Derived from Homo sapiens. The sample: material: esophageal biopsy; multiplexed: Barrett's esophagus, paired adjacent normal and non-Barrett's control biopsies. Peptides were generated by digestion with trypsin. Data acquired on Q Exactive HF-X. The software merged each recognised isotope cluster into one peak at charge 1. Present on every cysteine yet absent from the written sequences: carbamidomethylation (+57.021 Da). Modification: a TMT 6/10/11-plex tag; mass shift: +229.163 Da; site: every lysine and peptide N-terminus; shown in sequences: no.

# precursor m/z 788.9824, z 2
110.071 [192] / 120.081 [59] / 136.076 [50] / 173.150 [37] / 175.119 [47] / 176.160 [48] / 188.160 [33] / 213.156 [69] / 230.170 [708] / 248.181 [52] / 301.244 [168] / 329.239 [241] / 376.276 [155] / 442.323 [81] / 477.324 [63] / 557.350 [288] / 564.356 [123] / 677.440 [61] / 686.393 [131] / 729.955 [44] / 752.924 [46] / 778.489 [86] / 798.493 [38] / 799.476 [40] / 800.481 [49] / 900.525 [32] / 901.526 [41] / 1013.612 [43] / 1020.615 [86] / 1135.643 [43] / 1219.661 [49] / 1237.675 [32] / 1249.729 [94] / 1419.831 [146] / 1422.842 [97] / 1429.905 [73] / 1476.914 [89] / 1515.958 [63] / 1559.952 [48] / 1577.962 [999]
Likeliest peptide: VLDELTLSKT
Match confidence: 99%
Mods: only the fixed ones | Elemental formula: C65[13C]8H127N13[15N]2O22 | Calculated monoisotopic mass: 1575.9489 Da | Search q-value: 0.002 | Protein match: Keratin, type I cytoskeletal 13 (KRT13, P13646) | Location: 214-223 | Taxon: Homo sapiens | Stretches of unproven order: K9-T10
Matched peaks:
230.170,cleaved tag
301.244,a(1)
329.239,b(1)
442.323,b(2)
477.324,y(2)
557.350,b(3)
564.356,y(3)
677.440,y(4)
686.393,b(4)
778.489,y(5)
799.476,b(5)
900.525,b(6)
1013.612,b(7)
1020.615,y(7)
1135.643,y(8)